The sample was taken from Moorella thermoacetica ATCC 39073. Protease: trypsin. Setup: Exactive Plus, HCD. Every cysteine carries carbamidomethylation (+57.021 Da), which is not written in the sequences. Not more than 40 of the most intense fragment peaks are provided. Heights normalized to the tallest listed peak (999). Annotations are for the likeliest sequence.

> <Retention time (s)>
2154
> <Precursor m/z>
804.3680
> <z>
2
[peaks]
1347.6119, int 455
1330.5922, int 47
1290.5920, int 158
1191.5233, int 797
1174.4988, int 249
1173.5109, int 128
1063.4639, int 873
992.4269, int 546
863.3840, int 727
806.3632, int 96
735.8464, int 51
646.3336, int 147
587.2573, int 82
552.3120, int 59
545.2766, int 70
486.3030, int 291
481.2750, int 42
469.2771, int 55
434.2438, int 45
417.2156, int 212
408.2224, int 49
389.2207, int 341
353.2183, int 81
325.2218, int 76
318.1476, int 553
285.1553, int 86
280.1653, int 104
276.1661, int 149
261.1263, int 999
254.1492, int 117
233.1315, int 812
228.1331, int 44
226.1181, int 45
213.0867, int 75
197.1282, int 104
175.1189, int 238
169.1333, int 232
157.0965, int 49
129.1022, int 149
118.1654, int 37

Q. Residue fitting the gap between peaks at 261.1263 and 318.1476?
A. The gap comes to 57.0213. The residue that fits is glycine (G), residue mass 57.0215.

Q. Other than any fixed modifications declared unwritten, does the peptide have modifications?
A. Affirmative: oxidation on M1.

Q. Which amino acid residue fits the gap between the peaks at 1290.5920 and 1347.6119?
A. The spacing comes out at 57.0199. That corresponds to glycine (G), residue mass 57.0215.

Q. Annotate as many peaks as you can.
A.
175.12  y1 +R
276.17  y2 +T
486.30  y4 +PI
646.33  y5 +C
806.36  y6 +C
863.38  y7 +G
992.43  y8 +E
1063.46  y9 +A
1191.52  y10 +Q
1290.59  y11 +V
1347.61  y12 +G
261.13  b2 +M[Oxidation]L
318.15  b3 +G
417.22  b4 +V
545.28  b5 +Q
469.28  y4-NH3
1173.51  y10-H2O
1174.50  y10-NH3
587.26  y10-H2O++
1330.59  y12-NH3
197.13  b2-CH4SO
254.15  b3-CH4SO
353.22  b4-CH4SO
481.28  b5-CH4SO
552.31  b6-CH4SO
233.13  a2
389.22  a4
129.10  int(GV-CO)
157.10  int(GV)
228.13  int(VQ)
285.16  int(GVQ)

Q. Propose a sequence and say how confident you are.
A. M[Oxidation]LGVQAEGCCPITR
Posterior probability: 99%

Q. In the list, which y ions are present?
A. y1, y2, y4, y5, y6, y7, y8, y9, y10, y11 and y12.